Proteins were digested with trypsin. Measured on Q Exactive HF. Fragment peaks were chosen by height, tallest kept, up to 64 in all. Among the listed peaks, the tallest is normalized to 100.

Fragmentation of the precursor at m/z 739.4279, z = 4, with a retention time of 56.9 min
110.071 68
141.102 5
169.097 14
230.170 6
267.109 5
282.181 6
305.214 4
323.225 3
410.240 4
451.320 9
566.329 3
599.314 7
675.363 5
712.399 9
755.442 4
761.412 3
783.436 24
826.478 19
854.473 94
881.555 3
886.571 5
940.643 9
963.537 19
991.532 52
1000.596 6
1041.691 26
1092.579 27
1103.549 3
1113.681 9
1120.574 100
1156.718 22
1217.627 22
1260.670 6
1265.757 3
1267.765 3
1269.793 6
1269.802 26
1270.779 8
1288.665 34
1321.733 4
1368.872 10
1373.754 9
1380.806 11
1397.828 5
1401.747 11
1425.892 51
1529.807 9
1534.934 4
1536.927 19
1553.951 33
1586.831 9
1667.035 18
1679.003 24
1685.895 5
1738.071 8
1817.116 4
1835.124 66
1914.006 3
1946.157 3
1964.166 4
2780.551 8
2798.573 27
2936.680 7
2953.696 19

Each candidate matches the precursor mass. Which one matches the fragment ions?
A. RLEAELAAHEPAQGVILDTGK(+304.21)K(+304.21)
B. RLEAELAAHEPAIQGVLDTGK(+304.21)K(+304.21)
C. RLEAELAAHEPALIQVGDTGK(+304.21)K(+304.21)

B, that is, RLEAELAAHEPAIQGVLDTGK(+304.21)K(+304.21).

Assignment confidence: high
Annotated peaks: 110.071 [immonium H], 141.102 [int. PA-28], 169.097 [int. PA], 267.109 [int. HE], 282.181 [int. PAI], 305.214 [tag ion], 410.240 [int. PAIQ], 451.320 [y1], 566.329 [int. PAIQGV], 599.314 [b5], 712.399 [b6], 755.442 [a7], 783.436 [b7], 826.478 [a8], 854.473 [b8], 940.643 [y3], 963.537 [a9], 991.532 [b9], 1041.691 [y4], 1092.579 [a10], 1103.549 [b10-17], 1120.574 [b10], 1156.718 [y5], 1217.627 [b11], 1260.670 [a12], 1269.802 [y6], 1288.665 [b12], 1368.872 [y7], 1373.754 [a13], 1401.747 [b13], 1425.892 [y8], 1529.807 [b14], 1536.927 [y9-17], 1553.951 [y9], 1586.831 [b15], 1667.035 [y10], 1685.895 [b16], 1738.071 [y11], 1817.116 [y12-18], 1835.124 [y12], 1914.006 [b18], 1946.157 [y13-18], 1964.166 [y13], 2798.573 [y21]